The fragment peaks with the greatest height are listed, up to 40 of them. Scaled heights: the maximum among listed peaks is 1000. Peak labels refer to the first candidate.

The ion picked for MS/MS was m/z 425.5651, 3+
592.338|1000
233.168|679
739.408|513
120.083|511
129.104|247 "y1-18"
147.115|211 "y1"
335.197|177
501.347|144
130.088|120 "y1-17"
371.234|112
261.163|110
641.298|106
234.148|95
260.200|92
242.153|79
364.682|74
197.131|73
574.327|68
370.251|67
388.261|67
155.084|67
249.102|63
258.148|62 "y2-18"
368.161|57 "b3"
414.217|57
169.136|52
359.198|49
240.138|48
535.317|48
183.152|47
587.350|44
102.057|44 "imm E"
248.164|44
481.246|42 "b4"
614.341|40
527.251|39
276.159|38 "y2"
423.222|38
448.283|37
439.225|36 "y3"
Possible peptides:
- TEHILLEYEK [highly likely]
Molecular formula: C58H91N13O19; Protein match: UPF0122 protein CKN69_10765 (CKN69_10765, A0A2R8A0L6); Position in protein: 59-68; Precursor neutral mass: 1273.673 Da

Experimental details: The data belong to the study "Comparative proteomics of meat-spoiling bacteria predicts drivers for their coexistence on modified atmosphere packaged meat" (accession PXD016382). Protein digestion was performed with trypsin. Fragmentation by HCD; spectra measured on Q Exactive HF-X.